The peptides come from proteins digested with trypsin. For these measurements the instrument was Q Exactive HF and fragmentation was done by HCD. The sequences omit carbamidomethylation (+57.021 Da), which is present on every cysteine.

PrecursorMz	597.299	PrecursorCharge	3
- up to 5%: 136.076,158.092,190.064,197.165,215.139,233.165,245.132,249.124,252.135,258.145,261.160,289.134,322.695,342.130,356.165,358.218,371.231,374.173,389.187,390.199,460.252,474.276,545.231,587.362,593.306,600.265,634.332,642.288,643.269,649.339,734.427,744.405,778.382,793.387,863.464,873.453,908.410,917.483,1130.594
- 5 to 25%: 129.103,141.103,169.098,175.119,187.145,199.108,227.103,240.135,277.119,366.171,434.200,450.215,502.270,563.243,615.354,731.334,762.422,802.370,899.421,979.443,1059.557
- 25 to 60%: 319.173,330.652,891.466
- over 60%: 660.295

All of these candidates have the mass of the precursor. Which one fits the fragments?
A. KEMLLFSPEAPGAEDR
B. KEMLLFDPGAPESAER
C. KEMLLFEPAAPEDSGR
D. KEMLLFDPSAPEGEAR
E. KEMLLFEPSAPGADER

KEMLLFEPAAPEDSGR, listed as C. Count of matched b and y ions: 6 for A, 6 for B, 19 for C, 6 for D and 10 for E.

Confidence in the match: 99%
Marked peaks: 175.12 is y1, 319.17 is y3, 434.20 is y4, 563.24 is y5, 660.30 is y6, 330.65 is y6++, 731.33 is y7, 366.17 is y7++, 802.37 is y8, 899.42 is y9, 450.22 is y9++, 258.15 is b2, 389.19 is b3, 502.27 is b4, 615.35 is b5, 762.42 is b6, 891.47 is b7, 1059.56 is b9, 1130.59 is b10, 158.09 is y1-NH3, 545.23 is y5-H2O, 642.29 is y6-H2O, 643.27 is y6-NH3, 240.14 is b2-H2O, 873.45 is b7-H2O, 474.28 is a4, 587.36 is a5, 734.43 is a6, 141.10 is internal PA-CO, 169.10 is internal PA, 199.11 is internal EP-CO, 227.10 is internal EP, 233.17 is internal LF-CO, 245.13 is internal ML, 249.12 is internal FE-CO, 261.16 is internal LF, 277.12 is internal FE, 342.13 is internal PED, 356.17 is internal EML-H2O, 358.22 is internal MLL, 374.17 is internal EML